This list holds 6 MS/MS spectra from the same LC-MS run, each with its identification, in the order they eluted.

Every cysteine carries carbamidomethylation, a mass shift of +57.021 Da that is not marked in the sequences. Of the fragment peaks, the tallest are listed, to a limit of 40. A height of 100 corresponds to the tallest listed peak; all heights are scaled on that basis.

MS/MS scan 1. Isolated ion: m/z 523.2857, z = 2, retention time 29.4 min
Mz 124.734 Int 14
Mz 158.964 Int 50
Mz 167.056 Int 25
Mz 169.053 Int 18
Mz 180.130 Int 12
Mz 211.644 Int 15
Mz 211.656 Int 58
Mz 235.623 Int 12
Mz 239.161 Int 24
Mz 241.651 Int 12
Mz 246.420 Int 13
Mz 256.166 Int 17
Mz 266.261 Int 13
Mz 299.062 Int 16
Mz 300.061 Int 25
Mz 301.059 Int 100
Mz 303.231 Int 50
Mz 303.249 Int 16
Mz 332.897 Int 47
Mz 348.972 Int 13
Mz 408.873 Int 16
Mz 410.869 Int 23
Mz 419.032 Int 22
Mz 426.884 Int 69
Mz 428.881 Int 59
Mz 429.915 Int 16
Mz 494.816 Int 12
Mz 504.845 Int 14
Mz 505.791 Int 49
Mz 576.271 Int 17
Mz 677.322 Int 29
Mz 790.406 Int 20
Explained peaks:
m/z 576.271: y5
m/z 677.322: y6 +T
m/z 790.406: y7 +L
m/z 256.166: b3 +AAI
Matches:
  AAILTSEGQR, 0.90
Precursor error: +0.5 ppm
Bonds covered: 3 of 9
From protein: Uncharacterized protein slr1128 (slr1128, P72655)

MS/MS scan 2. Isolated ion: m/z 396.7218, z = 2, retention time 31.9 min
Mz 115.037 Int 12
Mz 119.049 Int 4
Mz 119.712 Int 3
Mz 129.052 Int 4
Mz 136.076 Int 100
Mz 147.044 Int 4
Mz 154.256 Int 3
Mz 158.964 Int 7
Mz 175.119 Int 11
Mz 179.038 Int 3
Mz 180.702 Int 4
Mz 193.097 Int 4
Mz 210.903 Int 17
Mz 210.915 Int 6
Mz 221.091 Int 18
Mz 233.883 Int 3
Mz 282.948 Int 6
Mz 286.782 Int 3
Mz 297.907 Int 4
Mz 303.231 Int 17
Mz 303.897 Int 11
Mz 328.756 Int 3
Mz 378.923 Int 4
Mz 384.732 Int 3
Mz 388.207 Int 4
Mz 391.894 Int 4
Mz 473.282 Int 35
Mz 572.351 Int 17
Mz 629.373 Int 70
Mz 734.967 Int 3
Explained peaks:
m/z 175.119: y1 +R
m/z 473.282: y4 +ANI
m/z 572.351: y5 +V
m/z 629.373: y6 +G
m/z 221.091: b2 +YG
m/z 193.097: a2
m/z 388.207: precursor-NH3²⁺
m/z 136.076: Imm-Y
Matches:
  YGVANIR, 0.95
Precursor error: +0.1 ppm
Bonds covered: 4 of 6
From protein: Slr1870 protein (slr1870, P73622)

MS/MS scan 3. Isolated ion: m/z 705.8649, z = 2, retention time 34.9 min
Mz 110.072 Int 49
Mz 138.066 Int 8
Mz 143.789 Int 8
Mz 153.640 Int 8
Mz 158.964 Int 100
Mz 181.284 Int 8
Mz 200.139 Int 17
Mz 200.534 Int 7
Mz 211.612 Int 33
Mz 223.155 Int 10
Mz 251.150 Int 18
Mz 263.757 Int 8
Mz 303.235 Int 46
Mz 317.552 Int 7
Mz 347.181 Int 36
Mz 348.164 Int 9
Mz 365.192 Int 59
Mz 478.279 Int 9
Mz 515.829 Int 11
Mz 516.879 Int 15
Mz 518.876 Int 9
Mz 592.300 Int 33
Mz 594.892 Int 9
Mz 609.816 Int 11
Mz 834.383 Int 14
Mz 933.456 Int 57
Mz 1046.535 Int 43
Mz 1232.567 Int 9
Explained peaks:
m/z 834.383: y7
m/z 933.456: y8 +V
m/z 1046.535: y9 +L
m/z 592.300: y10²⁺ +H
m/z 365.192: b3 +NLH
m/z 478.279: b4 +L
m/z 347.181: b3-H2O
m/z 348.164: b3-NH3
m/z 200.139: a2
m/z 223.155: internal LH-CO
m/z 251.150: internal LH
m/z 110.072: Imm-H
Matches:
  NLHLVVDQTEDK, 0.90
Precursor error: +0.1 ppm
Bonds covered: 4 of 11
From protein: Slr0909 protein (slr0909, Q55375)

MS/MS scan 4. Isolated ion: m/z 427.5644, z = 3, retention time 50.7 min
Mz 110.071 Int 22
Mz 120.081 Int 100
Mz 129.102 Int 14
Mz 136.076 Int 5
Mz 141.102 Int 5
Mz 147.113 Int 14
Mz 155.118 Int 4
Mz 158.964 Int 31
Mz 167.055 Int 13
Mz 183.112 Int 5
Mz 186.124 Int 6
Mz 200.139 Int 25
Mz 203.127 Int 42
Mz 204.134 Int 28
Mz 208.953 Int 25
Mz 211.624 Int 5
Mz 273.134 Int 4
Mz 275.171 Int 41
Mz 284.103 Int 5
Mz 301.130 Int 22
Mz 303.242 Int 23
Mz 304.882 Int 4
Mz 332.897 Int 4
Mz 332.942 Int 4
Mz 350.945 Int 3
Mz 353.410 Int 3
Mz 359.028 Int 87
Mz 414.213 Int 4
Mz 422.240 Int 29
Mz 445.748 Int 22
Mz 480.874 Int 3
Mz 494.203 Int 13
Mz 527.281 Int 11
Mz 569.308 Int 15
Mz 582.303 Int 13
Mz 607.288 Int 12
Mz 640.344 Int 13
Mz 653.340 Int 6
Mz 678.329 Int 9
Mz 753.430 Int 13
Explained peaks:
m/z 147.113: y1 +K
m/z 204.134: y2 +G
m/z 275.171: y3 +A
m/z 422.240: y4 +F
m/z 211.624: y4²⁺
m/z 569.308: y5 +F
m/z 640.344: y6 +A
m/z 753.430: y7 +L
m/z 445.748: y8²⁺ +H
m/z 527.281: y9²⁺ +Y
m/z 129.102: y1-H2O
m/z 186.124: y2-H2O
m/z 200.139: a2
m/z 273.134: internal YH-CO
m/z 301.130: internal YH
m/z 414.213: internal LYH
m/z 110.071: Imm-H
m/z 120.081: Imm-F
m/z 136.076: Imm-Y
Matches:
  NLYHLAFFAGK, 0.99
Precursor error: +0.0 ppm
Bonds covered: 9 of 10
From protein: Large ribosomal subunit protein bL25 (rplY, P73289)

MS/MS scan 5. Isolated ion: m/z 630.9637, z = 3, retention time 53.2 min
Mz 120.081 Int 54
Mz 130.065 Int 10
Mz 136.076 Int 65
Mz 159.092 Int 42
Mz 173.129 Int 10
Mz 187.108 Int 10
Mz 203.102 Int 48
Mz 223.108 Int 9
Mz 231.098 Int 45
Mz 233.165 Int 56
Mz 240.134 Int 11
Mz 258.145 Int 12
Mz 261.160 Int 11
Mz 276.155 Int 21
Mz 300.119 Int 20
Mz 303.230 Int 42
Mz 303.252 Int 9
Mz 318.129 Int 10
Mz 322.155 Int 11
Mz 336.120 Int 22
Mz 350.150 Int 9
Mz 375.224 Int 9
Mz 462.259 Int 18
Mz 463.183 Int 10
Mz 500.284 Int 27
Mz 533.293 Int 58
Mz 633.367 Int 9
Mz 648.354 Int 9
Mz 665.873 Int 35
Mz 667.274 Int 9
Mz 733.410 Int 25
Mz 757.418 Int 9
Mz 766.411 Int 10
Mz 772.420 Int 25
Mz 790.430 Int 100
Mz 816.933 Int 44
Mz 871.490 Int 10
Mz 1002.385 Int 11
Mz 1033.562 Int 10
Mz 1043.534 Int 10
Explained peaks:
m/z 276.155: y2 +EK
m/z 375.224: y3 +V
m/z 462.259: y4 +S
m/z 533.293: y5 +A
m/z 733.410: y7 +TV
m/z 790.430: y8 +G
m/z 231.098: b2 +TE
m/z 318.129: b3 +S
m/z 667.274: b5 +YW
m/z 1002.385: b8 +YGD
m/z 258.145: y2-H2O
m/z 772.420: y8-H2O
m/z 871.490: y9-H2O
m/z 1043.534: y11-H2O
m/z 300.119: b3-H2O
m/z 463.183: b4-H2O
m/z 203.102: a2
m/z 187.108: internal SV
m/z 322.155: internal YW-CO
m/z 336.120: internal YGD
m/z 350.150: internal YW
m/z 136.076: Imm-Y
m/z 159.092: Imm-W
Matches:
  TESYWYGDVGTVASVEK, 0.99
Precursor error: +0.5 ppm
Bonds covered: 10 of 16
From protein: Photosystem I reaction center subunit IV (psaE, P12975)

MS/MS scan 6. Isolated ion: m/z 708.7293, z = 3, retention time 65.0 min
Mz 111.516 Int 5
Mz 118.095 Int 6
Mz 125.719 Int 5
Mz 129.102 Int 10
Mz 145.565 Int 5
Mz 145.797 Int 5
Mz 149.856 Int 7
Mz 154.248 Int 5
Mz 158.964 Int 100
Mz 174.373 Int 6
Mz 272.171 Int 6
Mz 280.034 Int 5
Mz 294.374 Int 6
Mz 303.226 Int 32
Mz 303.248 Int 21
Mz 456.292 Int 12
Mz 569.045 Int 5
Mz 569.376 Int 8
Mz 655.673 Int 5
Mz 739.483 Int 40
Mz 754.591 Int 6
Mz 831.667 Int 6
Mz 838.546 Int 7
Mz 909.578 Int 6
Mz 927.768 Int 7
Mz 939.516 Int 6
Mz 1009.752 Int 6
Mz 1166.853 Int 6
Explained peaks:
m/z 272.171: y2 +PR
m/z 456.292: y4 +AL
m/z 569.376: y5 +L
m/z 739.483: y7 +GL
m/z 838.546: y8 +V
m/z 909.578: y9 +A
m/z 939.516: b9
m/z 129.102: a2
Matches:
  GVKPEDVTLEM(ox)AVGLLALPR, 0.90
Precursor error: +0.0 ppm
Bonds covered: 7 of 19
From protein: DNA topoisomerase 1 (topA, P73810)

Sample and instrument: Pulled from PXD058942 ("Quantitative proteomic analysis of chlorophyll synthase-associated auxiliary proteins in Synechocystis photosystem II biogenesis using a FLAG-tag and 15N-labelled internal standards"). Sample: Synechocystis sp. PCC 6803. Recorded for this sample: strain: FLAG-ChlG/ΔchlG/ΔhliC; genotype: FLAG-tagged ChlG, chlG deletion, hliC knockout; material: thylakoid membranes; treatment: high light (300 µmol photons m-2 s-1); time: 2 h high light; medium: BG11; extract: anti-FLAG pulldown of FLAG-ChlG complexes. Cleavage enzyme: trypsin. Instrument | Q Exactive HF.